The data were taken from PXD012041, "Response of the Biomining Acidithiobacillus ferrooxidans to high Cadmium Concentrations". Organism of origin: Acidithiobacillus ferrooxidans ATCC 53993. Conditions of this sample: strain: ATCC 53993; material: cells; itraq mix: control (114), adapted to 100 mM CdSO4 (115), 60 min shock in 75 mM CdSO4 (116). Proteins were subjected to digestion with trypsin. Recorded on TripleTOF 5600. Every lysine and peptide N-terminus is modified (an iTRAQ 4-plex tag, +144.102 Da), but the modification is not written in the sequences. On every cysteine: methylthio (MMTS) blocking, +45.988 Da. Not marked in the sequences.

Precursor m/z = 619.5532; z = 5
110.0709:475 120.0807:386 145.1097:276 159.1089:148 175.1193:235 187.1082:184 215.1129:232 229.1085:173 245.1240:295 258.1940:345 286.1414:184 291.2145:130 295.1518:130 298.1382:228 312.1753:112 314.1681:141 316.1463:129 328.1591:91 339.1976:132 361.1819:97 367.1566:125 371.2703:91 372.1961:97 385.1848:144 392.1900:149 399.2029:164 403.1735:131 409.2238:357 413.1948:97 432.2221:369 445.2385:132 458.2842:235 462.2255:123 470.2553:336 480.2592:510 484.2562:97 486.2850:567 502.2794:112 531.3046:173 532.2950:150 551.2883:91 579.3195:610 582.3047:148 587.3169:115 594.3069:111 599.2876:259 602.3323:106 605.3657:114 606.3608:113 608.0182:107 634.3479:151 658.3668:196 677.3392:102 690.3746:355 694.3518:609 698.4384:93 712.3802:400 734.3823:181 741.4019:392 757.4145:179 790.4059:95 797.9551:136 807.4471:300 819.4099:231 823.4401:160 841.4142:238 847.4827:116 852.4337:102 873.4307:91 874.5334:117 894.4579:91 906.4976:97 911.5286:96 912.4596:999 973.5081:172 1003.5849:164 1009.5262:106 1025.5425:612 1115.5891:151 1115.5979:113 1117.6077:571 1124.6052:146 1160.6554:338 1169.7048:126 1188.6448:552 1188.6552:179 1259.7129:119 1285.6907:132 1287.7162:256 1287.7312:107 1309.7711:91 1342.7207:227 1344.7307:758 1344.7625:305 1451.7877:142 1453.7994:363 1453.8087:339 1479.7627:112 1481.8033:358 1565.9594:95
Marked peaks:
175.1193  y1
409.2238  y3
480.2592  y4
579.3195  y5
694.3518  y6
807.4471  y7
906.4976  y8
361.1819  b2
432.2221  b3
602.3323  b5
874.5334  b6
1003.5849  b7
502.2794  b7^2+
1117.6077  b8
1188.6448  b9
1287.7162  b10
1344.7307  b11
1481.8033  b12
741.4019  b12^2+
797.9551  b13^2+
532.2950  b13^3+
847.4827  b14^2+
608.0182  b15^3+
245.1240  y2-17
392.1900  y3-17
790.4059  y7-17
445.2385  y8-17^2+
1451.7877  b26-17^2+
1160.6554  a9
1453.7994  a12
286.1414  int DVA
110.0709  imm. H
120.0807  imm. F
145.1097  cleaved tag
Candidate peptides: {"SEAVAKENAVGHIVQVIGPVIDVAFSR": "high, 99%"}
Modifications: only the fixed ones; Theoretical neutral mass: 3092.7226 Da; Precursor mass error: +2.3 ppm; Intensity explained: 45%; From protein: ATP synthase subunit beta (atpD, A0A2W1K1F3); Protein positions: 2-28; Taxon: Acidithiobacillus ferrooxidans; Measured neutral mass: 3092.730 Da; Order taken from the database: S1-E2, V4-A5, V16-P19, F25-S26